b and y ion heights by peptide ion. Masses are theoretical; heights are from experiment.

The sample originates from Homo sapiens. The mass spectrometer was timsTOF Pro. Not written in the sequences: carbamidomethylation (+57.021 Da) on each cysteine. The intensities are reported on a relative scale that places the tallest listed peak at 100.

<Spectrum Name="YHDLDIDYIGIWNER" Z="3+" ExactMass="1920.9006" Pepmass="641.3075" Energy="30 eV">
<mzs>418.20 436.69 444.24 518.22 604.28 644.27 717.37 757.35 774.39 872.38 874.40 887.47 1035.44 1050.54 1205.55</mzs>
<intensities>46 68 54 77 83 100 38 38 44 6 24 51 45 23 75</intensities>
<annotation>"y3" "b7++" "y7++" "b8++" "y4" "b5" "y5" "b6" "y6" "b7" "b14++" "y7" "b8" "y8" "b10"</annotation>
</Spectrum>

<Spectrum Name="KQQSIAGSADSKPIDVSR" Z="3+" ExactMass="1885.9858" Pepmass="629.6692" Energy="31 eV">
<mzs>343.70 361.22 451.26 493.75 585.34 589.33 616.32 651.84 656.37 686.38 708.38 713.39 800.43 814.48 815.92 871.46 879.95 901.51 986.49 1016.54 1073.52 1201.62 1231.63 1302.66</mzs>
<intensities>48 40 100 68 67 82 72 71 63 64 49 25 30 24 85 58 29 45 55 33 45 65 38 19</intensities>
<annotation>"y6++" "y3" "y8++" "b10++" "b5" "y5" "y12++" "y13++" "b6" "y6" "y14++" "b7" "b8" "y7" "y16++" "b9" "y17++" "y8" "b10" "y9" "b11" "b12" "y12" "y13"</annotation>
</Spectrum>

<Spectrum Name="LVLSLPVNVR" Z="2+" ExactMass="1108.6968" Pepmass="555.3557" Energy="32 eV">
<mzs>213.16 326.24 388.23 487.30 584.35 697.44 784.47 897.55 996.62</mzs>
<intensities>15 24 15 29 88 24 23 100 27</intensities>
<annotation>"b2" "b3" "y3" "y4" "y5" "y6" "y7" "y8" "y9"</annotation>
</Spectrum>

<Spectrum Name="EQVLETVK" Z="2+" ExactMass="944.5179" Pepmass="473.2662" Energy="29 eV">
<mzs>258.11 470.26 476.27 599.30 688.42 700.35 816.48</mzs>
<intensities>100 82 77 69 69 77 46</intensities>
<annotation>"b2" "b4" "y4" "b5" "y6" "b6" "y7"</annotation>
</Spectrum>

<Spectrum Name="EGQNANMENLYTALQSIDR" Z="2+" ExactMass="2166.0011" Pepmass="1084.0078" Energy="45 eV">
<mzs>403.23 490.26 500.21 614.25 618.32 731.40 745.29 802.44 903.49 1066.55 1179.64 1422.72 1436.61 1549.70</mzs>
<intensities>90 57 100 76 90 96 74 68 45 86 25 64 53 56</intensities>
<annotation>"y3" "y4" "b5" "b6" "y5" "y6" "b7" "y7" "y8" "y9" "y10" "y12" "b13" "b14"</annotation>
</Spectrum>

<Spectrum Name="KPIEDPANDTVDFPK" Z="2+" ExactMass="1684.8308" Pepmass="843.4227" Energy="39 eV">
<mzs>226.15 244.17 339.24 391.23 468.28 583.31 605.33 706.38 751.40 821.40 980.47 1103.54 1218.56 1295.61 1347.61 1442.68</mzs>
<intensities>71 87 65 88 21 69 76 90 49 100 48 40 55 58 48 69</intensities>
<annotation>"b2" "y2" "b3" "y3" "b4" "b5" "y5" "y6" "b7" "y7" "b9" "y10" "y11" "b12" "y12" "b13"</annotation>
</Spectrum>